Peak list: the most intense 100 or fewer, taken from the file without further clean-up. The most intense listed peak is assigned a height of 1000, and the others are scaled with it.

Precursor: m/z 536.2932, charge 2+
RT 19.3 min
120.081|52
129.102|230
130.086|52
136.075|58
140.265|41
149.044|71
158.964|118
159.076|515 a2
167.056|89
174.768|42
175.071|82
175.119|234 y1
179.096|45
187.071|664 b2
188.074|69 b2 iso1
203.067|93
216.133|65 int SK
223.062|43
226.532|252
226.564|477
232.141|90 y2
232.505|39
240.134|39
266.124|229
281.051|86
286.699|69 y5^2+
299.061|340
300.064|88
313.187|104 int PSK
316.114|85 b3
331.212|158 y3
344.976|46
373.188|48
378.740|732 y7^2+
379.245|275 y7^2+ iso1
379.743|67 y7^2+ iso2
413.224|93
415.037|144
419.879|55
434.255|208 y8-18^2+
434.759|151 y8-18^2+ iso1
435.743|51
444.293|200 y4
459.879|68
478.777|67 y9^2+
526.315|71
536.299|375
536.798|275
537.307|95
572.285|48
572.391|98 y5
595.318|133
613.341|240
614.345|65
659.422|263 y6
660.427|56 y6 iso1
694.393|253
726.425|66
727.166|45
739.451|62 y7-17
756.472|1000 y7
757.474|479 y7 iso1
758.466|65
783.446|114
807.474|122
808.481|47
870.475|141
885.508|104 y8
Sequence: DAEPSKLVGR - 0.99
Modifications: none
Chemical formula: C45H78N14O16
Explained intensity: 53%
Backbone bonds with an ion: 9 of 9
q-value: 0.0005
Measured neutral mass: 1070.572 Da
Specificity: one end was not made by the enzyme
Order not fixed by the main ion series: none

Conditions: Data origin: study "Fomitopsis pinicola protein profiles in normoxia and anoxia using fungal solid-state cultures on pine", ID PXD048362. Organism of origin: Fomitopsis pinicola. Proteolytic enzyme: trypsin. Run on Orbitrap Exploris 480.